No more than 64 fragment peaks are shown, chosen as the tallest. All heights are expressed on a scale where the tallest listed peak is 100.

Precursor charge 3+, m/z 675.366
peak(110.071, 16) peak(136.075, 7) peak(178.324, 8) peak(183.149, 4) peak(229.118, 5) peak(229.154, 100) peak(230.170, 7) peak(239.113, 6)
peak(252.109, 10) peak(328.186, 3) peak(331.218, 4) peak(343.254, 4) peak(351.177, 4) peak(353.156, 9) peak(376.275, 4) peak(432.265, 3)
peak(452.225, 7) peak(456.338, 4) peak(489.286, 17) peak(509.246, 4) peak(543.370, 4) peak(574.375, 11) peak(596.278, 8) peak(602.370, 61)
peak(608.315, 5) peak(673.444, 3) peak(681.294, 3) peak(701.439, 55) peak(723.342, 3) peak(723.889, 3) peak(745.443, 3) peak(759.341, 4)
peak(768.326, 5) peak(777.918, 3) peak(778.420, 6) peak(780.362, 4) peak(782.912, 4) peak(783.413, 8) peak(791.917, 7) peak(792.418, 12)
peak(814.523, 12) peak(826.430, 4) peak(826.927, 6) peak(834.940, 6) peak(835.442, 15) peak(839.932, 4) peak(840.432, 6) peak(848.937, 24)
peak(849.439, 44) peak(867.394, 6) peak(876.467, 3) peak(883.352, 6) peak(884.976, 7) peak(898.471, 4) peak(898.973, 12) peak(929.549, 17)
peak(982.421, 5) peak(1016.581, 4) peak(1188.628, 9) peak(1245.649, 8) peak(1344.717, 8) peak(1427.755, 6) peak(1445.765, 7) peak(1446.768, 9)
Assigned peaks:
ion	m/z
immonium H	110.071
int. LD	229.118
y2	229.154
whole tag	230.170
int. TH	239.113
int. HN	252.109
int. VLD	328.186
b1	331.218
int. HNV	351.177
int. THN	353.156
b2	432.265
int. VTHN	452.225
b3	489.286
a4	574.375
b4	602.370
a5	673.444
b5	701.439
b14-H2O++	782.912
b14++	791.917
b14++ iso1	792.418
b6	814.523
b15-H2O++	839.932
b15-NH3++	840.432
b15++	848.937
b15++ iso1	849.439
b16++	898.471
b7	929.549
b8	1016.581
b10	1188.628
b11	1245.649
b12	1344.717
b13-H2O	1427.755
b13	1445.765
b13 iso1	1446.768
Candidate: (tmt)-TTGIVLDSGDGVTHNVPI
Confidence in the match: 0.99
Mods: a TMT 6/10/11-plex tag on the N-terminus; Formula: C85[13C]4H147N22[15N]O30; Calculated monoisotopic mass: 2023.0789 Da; Intensity explained: 76%; Specificity: one end was not made by the enzyme; Order not shown by the fragments: G9-D10, P17-I18

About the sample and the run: Origin (species): Mus musculus. The peptides result from digestion with trypsin. The instrument was Orbitrap Fusion Lumos.